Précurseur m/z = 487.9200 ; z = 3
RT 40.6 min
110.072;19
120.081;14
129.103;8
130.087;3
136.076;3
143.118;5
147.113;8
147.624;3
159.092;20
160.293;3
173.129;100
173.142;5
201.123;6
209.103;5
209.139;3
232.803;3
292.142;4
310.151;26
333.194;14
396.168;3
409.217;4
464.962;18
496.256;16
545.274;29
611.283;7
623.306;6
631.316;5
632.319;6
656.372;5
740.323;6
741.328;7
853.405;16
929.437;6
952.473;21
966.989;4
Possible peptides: {"SLTAHVIEN(+0.98)YWK": "99%"}
Modified residues: deamidation on N9
Elemental formula: C68H100N16O20
Calculated mass: 1460.7300 Da
Precursor error: +5.6 ppm
Share of listed intensity explained: 78%
Backbone bonds with an ion: 9 of 11
Observed mass: 1460.738 Da
Order not shown by the fragments: S1-L2, T3-A4
Peak labels:
- immonium H, 110.072
- y1-H2O, 129.103
- y1-NH3, 130.087
- immonium Y, 136.076
- y1, 147.113
- immonium W, 159.092
- a2, 173.129
- b2, 201.123
- internal AH, 209.103
- internal TAH-H2O, 292.142
- internal TAH, 310.151
- y2, 333.194
- internal TAHV, 409.217
- y3, 496.256
- y8^2, 545.274
- y4, 611.283
- y10^2, 631.316
- y5, 740.323
- y6, 853.405
- y7, 952.473

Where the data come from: The sample originates from Homo sapiens. Proteins were proteolysed with trypsin. Fragmentation by HCD.